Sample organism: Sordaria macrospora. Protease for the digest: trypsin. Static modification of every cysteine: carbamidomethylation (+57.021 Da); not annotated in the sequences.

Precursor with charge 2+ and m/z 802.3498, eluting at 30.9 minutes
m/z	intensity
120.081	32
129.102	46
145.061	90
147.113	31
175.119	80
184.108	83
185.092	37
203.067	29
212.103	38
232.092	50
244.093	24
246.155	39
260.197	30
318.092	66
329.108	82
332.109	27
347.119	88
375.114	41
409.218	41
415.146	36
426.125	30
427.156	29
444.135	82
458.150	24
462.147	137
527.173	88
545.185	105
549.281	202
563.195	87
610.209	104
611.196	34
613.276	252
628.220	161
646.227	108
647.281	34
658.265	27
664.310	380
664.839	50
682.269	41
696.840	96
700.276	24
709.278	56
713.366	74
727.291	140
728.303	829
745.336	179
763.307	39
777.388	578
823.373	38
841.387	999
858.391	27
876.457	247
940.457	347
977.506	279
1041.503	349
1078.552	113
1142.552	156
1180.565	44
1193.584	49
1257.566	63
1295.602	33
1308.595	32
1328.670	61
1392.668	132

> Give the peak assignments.
175.119 = y1; 246.155 = y2; 409.218 = y3; 613.276 = y5; 728.303 = y6; 841.387 = y7; 940.457 = y8; 1041.503 = y9; 1142.552 = y10; 145.061 = b2; 232.092 = b3; 347.119 = b4; 462.147 = b5; 563.195 = b6; 763.307 = b8; 549.281 = y5-CH4SO; 777.388 = y7-CH4SO; 876.457 = y8-CH4SO; 977.506 = y9-CH4SO; 1078.552 = y10-CH4SO; 1193.584 = y11-CH4SO; 329.108 = b4-H2O; 444.135 = b5-H2O; 545.185 = b6-H2O; 646.227 = b7-H2O; 858.391 = b9-H2O; 203.067 = int. SD; 318.092 = int. SDD; 332.109 = int. DDT; 375.114 = int. GSDD

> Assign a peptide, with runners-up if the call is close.
SGSDDTTVIN(+0.98)GM(+15.99)YAR (prob. 0.99)